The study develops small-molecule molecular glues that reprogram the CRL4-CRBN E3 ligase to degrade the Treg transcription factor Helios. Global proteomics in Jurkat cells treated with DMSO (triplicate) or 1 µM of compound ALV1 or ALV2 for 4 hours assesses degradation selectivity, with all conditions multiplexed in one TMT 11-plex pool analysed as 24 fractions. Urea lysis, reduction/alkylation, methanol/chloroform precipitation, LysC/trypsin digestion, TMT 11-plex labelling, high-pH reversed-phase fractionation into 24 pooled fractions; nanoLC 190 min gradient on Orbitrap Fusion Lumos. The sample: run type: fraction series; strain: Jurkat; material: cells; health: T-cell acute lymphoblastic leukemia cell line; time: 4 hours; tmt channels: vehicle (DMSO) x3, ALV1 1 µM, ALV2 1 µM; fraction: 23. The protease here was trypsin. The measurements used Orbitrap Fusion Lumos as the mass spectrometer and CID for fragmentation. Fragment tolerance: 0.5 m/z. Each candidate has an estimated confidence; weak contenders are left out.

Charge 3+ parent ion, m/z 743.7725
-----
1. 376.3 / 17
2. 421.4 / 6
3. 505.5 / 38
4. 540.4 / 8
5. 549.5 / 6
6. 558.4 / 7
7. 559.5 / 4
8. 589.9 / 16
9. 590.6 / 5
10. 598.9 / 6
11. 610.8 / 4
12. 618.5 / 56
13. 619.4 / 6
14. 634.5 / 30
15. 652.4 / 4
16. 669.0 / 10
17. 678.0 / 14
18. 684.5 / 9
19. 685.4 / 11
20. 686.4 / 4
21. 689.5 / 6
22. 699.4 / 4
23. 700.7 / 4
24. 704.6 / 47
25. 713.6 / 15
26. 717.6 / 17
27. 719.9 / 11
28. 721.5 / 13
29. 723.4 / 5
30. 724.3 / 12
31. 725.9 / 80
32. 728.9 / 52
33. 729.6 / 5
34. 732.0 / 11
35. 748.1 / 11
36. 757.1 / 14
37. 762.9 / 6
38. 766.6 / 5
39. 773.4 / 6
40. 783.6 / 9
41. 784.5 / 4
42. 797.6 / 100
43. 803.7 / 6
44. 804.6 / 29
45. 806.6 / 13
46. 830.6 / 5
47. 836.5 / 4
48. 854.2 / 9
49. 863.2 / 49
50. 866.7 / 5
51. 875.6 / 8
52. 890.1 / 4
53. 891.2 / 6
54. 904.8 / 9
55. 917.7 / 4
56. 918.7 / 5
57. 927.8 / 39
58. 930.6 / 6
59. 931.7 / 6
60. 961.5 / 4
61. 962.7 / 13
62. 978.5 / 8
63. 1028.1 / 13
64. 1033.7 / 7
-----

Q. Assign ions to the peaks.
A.
376.3  y_1+
505.5  y_2+
618.5  y_3+
717.6  y_4+
804.6  y_5+
875.6  y_6+
962.7  y_7+
1033.7  y_8+
549.5  b_8++
598.9  b_9++
678.0  b_11++
713.6  b_12++
757.1  b_13++
806.6  b_14++
863.2  b_15++
927.8  b_16++
589.9  b_9-H2O++
669.0  b_11-H2O++
704.6  b_12-H2O++
748.1  b_13-H2O++
797.6  b_14-H2O++
854.2  b_15-H2O++
634.5  b_10++ or y_16+++
619.4  y_3+ iso1

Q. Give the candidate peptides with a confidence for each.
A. [TMT6plex]-VNIHGIFSVASASVIEK[TMT6plex] [99%]

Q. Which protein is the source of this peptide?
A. Heat shock 70 kDa protein 4L (HSPA4L, O95757), residues 484 to 500.